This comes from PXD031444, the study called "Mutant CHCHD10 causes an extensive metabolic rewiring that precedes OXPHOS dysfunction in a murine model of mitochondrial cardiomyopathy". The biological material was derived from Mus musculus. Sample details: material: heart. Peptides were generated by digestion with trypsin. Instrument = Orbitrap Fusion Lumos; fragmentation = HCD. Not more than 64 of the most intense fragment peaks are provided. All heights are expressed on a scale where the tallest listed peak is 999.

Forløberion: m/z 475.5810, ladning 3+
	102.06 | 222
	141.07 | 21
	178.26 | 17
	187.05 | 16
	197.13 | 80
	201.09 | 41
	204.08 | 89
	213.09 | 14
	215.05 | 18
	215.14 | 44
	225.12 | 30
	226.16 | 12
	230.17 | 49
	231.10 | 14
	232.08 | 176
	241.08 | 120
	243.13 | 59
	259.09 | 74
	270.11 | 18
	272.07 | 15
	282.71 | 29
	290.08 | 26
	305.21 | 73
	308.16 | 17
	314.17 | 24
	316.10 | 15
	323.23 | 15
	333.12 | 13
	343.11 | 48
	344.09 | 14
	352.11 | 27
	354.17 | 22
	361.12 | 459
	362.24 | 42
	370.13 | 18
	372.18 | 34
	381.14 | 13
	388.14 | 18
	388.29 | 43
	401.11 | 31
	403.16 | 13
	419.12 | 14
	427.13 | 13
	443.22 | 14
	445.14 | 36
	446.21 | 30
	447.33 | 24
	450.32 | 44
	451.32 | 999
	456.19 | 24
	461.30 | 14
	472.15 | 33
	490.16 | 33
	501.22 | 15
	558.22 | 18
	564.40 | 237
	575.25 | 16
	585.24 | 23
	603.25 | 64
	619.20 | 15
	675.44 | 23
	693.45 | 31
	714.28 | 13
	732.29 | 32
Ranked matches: {"C[Carbamidomethyl]AELEEELK[TMTpro]": "99%"}
Modifications: carbamidomethylation on C1 and a TMTpro tag on K9
Chemical formula: C54[13C]7H102N12[15N]2O22S
Error: +1.6 ppm
Taxon: Mus musculus
Assignments: 102.06: imm E, 201.09: internal-AE, 204.08: a2, 215.14: internal-EL-CO, 225.12: internal-EL-H2O, 226.16: y1^2, 231.10: internal-EE-CO, 232.08: b2, 241.08: internal-EE-H2O, 243.13: internal-EL, 259.09: internal-EE, 282.71: y2^2, 305.21: whole tag, 314.17: internal-AEL, 333.12: a3, 343.11: b3-H2O, 354.17: internal-ELE-H2O, 361.12: b3, 370.13: internal-EEE-H2O, 372.18: internal-ELE, 388.14: internal-EEE, 443.22: internal-AELE, 451.32: y1, 456.19: b4-H2O, 501.22: internal-ELEE, 564.40: y2, 575.25: a5, 585.24: b5-H2O, 603.25: b5, 675.44: y3-H2O, 693.45: y3, 714.28: b6-H2O, 732.29: b6